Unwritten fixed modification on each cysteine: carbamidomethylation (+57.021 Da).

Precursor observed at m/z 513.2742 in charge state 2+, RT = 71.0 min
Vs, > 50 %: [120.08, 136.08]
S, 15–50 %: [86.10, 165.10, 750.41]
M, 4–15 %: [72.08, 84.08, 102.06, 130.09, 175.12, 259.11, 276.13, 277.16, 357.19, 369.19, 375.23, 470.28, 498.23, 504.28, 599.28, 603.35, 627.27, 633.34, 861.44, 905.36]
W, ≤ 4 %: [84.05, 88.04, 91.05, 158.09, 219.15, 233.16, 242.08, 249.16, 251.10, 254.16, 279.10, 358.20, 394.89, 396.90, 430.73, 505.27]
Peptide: FQFVESLR
Assignment confidence: 99%
Mods: none
Calculated monoisotopic mass: 1024.5342 Da
Error: -0.3 ppm
Explained intensity: 58%
Backbone bonds with an ion: 5 of 7
Order taken from the database: F1-Q2, S6-L7
Assignments: 120.08 -> F immonium, 750.41 -> y6, 86.10 -> L/I immonium, 276.13 -> b2, 603.35 -> y5, 175.12 -> y1, 504.28 -> y4, 375.23 -> y3, 72.08 -> V immonium, 259.11 -> b2-NH3, 861.44 -> y7-NH3, 102.06 -> E immonium, 84.05 -> E-H2O immonium, 430.73 -> y7-H2O^2, 358.20 -> y3-NH3, 158.09 -> y1-NH3

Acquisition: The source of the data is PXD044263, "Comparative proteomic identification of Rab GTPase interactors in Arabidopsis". Source organism: Arabidopsis thaliana. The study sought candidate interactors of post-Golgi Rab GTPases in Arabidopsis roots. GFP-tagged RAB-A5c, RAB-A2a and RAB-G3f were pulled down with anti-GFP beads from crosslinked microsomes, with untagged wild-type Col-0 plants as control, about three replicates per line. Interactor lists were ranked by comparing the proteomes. The sample: strain: Col-0; material: roots; treatment: naphthyl acetic acid; dose: 5 µM; time: 3 days after treatment (17 days growth); medium: 0.3x Murashige and Skoog, 1% sucrose, liquid; extract: anti-GFP co-immunoprecipitation of crosslinked microsomes. Cleaved with trypsin. Data were collected on Q Exactive.